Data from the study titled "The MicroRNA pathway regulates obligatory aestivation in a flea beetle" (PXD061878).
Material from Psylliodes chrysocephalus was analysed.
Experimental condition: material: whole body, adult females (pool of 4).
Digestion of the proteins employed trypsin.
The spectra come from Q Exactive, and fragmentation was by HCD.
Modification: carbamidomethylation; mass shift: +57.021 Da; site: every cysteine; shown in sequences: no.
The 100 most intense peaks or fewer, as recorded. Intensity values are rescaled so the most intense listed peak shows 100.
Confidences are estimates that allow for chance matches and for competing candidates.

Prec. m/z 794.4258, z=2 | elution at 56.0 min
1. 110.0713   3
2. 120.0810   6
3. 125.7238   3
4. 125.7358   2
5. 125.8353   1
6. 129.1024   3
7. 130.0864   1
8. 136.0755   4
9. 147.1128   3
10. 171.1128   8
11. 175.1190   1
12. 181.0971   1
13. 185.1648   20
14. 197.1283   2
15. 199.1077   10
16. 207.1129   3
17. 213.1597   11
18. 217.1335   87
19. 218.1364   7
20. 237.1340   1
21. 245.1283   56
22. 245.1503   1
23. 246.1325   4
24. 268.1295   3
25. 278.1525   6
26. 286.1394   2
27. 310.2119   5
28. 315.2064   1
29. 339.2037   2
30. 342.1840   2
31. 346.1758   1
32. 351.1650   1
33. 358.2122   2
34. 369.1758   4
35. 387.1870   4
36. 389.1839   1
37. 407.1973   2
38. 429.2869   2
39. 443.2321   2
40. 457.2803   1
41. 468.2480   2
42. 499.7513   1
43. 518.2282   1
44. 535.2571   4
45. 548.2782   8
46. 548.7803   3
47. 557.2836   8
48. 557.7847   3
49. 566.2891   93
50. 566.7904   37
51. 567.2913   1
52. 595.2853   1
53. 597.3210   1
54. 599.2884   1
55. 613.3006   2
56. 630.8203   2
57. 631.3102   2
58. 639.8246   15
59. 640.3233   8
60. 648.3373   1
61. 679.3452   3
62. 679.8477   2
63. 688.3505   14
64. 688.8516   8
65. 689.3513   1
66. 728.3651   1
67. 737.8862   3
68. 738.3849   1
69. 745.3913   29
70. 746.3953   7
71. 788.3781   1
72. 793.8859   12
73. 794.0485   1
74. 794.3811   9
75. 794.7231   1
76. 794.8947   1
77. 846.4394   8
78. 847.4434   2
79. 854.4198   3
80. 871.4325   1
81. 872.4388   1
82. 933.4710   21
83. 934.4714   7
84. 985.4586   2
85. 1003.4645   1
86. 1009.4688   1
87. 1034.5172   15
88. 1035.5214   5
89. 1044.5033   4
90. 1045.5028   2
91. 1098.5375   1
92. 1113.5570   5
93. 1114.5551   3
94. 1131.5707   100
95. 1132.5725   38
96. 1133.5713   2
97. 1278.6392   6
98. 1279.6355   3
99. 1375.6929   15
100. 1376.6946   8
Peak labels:
m/z 147.1128: y1 +K
m/z 278.1525: y2 +M
m/z 407.1973: y3 +E
m/z 535.2571: y4 +Q
m/z 648.3373: y5 +I
m/z 745.3913: y6 +P
m/z 846.4394: y7 +T
m/z 933.4710: y8 +S
m/z 1034.5172: y9 +T
m/z 1131.5707: y10 +P
m/z 566.2891: y10^2
m/z 1278.6392: y11 +F
m/z 639.8246: y11^2
m/z 1375.6929: y12 +P
m/z 688.3505: y12^2
m/z 737.8862: y13^2 +V
m/z 213.1597: b2 +LV
m/z 310.2119: b3 +P
m/z 457.2803: b4 +F
m/z 129.1024: y1-H2O
m/z 130.0864: y1-NH3
m/z 389.1839: y3-H2O
m/z 518.2282: y4-NH3
m/z 631.3102: y5-NH3
m/z 728.3651: y6-NH3
m/z 1113.5570: y10-H2O
m/z 557.2836: y10-H2O^2
m/z 630.8203: y11-H2O^2
m/z 679.3452: y12-H2O^2
m/z 185.1648: a2
m/z 429.2869: a4
m/z 171.1128: int(PT-CO)
m/z 181.0971: int(PT-H2O)
m/z 197.1283: int(VP)
m/z 199.1077: int(PT)
m/z 217.1335: int(PF-CO)
m/z 245.1283: int(PF)
m/z 268.1295: int(PTS-H2O)
m/z 286.1394: int(PTS)
m/z 339.2037: int(PIQ)
m/z 342.1840: int(PFP)
m/z 346.1758: int(FPT)
m/z 387.1870: int(PTST)
m/z 443.2321: int(PFPT)
m/z 468.2480: int(PIQE)
m/z 597.3210: int(PTSTPI)
m/z 599.2884: int(PIQEM)
m/z 120.0810: imm(F)
m/z 218.1364: int(PF-CO)+i
m/z 246.1325: int(PF)+i
m/z 557.7847: y10-H2O^2+i
m/z 566.7904: y10^2+i
m/z 567.2913: y10^2+2i
m/z 640.3233: y11^2+i
m/z 679.8477: y12-H2O^2+i
m/z 688.8516: y12^2+i
m/z 689.3513: y12^2+2i
m/z 738.3849: y13^2+i
m/z 746.3953: y6+i
m/z 847.4434: y7+i
m/z 934.4714: y8+i
m/z 1035.5214: y9+i
m/z 1114.5551: y10-H2O+i
m/z 1132.5725: y10+i
m/z 1133.5713: y10+2i
m/z 1279.6355: y11+i
m/z 1376.6946: y12+i
Possible identities: {"LVPFPTSTPIQEMK": 0.99}
PTMs: none
Theoretical neutral mass: 1586.8378 Da
Mass error: -0.5 ppm
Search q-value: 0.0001
Protein: Beta-ureidopropionase (PSYICH_LOCUS4799, A0A9P0G6J3)
Species: Psylliodes chrysocephalus